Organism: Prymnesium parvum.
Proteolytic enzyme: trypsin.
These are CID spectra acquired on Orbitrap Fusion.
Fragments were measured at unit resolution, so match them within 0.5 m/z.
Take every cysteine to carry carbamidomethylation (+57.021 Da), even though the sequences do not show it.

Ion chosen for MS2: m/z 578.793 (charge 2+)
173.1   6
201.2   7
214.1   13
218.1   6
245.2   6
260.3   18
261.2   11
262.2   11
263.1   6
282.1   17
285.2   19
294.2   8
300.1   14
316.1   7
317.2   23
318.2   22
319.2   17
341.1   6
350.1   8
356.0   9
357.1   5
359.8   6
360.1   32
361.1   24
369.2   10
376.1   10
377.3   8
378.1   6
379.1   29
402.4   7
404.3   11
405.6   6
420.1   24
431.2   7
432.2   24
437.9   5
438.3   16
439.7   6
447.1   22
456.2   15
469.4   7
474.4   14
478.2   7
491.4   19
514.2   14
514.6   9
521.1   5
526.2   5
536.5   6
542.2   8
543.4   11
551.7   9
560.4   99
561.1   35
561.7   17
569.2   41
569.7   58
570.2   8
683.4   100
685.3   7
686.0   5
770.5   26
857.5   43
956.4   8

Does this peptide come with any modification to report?
Modifications to report: none.

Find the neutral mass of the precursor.
M = (m/z − 1.00728) × 2 = 1155.571 Da.

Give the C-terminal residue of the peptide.
The residue is lysine (K).

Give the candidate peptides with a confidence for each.
EAVSSPPAEAAK
Estimated confidence: secure
Runners-up: none

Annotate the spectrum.
y7: 683.4
precursor-H2O^2+: 569.7
y9: 857.5
y8: 770.5
b3-H2O: 282.1
b5-H2O: 456.2
b3: 300.1
b5: 474.4
b4-H2O: 369.2
y11^2+: 514.6
y10: 956.4
a2: 173.1
y2: 218.1

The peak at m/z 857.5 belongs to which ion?
Peak m/z 857.5 -> y9: the last 9 residues (SSPPAEAAK), charge 1+.

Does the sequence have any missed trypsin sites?
There are none.